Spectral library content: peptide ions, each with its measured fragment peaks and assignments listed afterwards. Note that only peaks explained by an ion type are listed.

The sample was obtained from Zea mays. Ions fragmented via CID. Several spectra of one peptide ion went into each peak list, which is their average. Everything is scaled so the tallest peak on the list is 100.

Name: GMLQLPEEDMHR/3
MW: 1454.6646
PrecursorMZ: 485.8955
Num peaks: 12
302.143 19 b3
471.158 11 internal PEED
513.736 40 y8²⁺
558.230 20 y4
569.246 15 y9-NH3²⁺
687.275 38 y5
816.314 100 y6
913.378 37 y7
996.471 9 b9-NH3
1009.427 15 y8-NH3
1026.469 23 y8
1027.455 19 y8+i
How sure: 0.99

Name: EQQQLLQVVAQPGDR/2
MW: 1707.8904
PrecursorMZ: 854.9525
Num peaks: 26
370.205 5 internal QQL
444.212 100 y4
496.211 16 b4-H2O
514.213 24 b4
572.266 41 y5
599.299 7 a5
609.289 15 b5-H2O
627.297 28 b5
643.307 39 y6
644.302 13 y6+i
722.368 10 b6-H2O
723.359 6 b6-NH3
725.354 9 y7-NH3
740.378 15 b6
742.370 72 y7
841.437 10 y8
868.439 22 b7
949.500 11 b8-H2O
952.461 9 y9-NH3
967.503 18 b8
968.513 21 b8+i
969.498 32 y9
1049.548 7 b9-NH3
1066.567 14 b9
1082.574 21 y10
1323.719 7 y12
How sure: 0.99

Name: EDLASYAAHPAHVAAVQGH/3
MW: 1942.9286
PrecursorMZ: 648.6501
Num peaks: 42
217.076 4 a2
227.062 5 b2-H2O
245.072 18 b2
323.141 4 y3-H2O
324.125 4 y3-NH3
340.144 16 b3-H2O
358.154 23 b3
411.181 10 b4-H2O
429.190 9 b4
440.217 8 y4
493.754 15 y10²⁺
498.212 10 b5-H2O
511.254 10 y5
516.225 7 b5
529.591 6 y16³⁺
547.288 4 internal PAHVAA
562.283 16 y11²⁺
567.285 9 y17³⁺
582.290 22 y6
597.801 18 y12²⁺
605.626 4 y18³⁺
623.278 6 b12-H2O²⁺
632.281 4 b12²⁺
633.319 39 y13²⁺
642.636 35 precursor-H2O³⁺
661.273 5 b6-H2O
681.357 13 y7
681.819 4 b13²⁺
682.322 6 b13²⁺+i
714.850 45 y14²⁺
732.310 5 b7-H2O
749.358 6 y15-H2O²⁺
749.859 8 y15-NH3²⁺
758.365 100 y15²⁺
785.377 5 y16-NH3²⁺
793.883 75 y16²⁺
818.414 7 y8
850.425 23 y17²⁺
889.453 5 y9
907.937 9 y18²⁺
986.503 35 y10
1123.559 4 y11
How sure: 0.99